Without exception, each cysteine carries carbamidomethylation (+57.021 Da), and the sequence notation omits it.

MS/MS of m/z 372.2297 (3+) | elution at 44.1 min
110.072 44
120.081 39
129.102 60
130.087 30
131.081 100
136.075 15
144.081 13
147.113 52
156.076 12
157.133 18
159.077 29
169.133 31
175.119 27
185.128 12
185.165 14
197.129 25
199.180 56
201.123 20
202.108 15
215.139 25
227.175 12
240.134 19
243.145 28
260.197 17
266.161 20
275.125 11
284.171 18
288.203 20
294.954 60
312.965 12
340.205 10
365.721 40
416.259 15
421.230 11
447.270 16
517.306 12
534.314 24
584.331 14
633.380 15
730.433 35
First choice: SALLPVLHHK (near certain)
Molecular formula: C52H87N15O12 | Error: +1.3 ppm | Intensity explained: 50% | Backbone bonds with an ion: 7 of 9 | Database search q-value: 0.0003 | Source protein: Sister chromatid cohesion protein PDS5 homolog B (PDS5B, Q9NTI5) | Protein positions: 708-717 | Precursor neutral mass: 1113.667 Da
Ions assigned: 110.072 = imm. H; 129.102 = y1-H2O; 130.087 = y1-NH3; 131.081 = a2; 147.113 = y1; 159.077 = b2; 266.161 = y2-H2O; 284.171 = y2; 365.721 = y6++; 416.259 = b8++; 421.230 = y3; 447.270 = int PVLH; 534.314 = y4; 584.331 = int PVLHH; 633.380 = y5; 730.433 = y6

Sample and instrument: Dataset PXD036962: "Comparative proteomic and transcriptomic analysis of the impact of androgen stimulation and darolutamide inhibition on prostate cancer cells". Source species: Homo sapiens. The proteins were cleaved with trypsin. Instrument: Q Exactive Plus, HCD.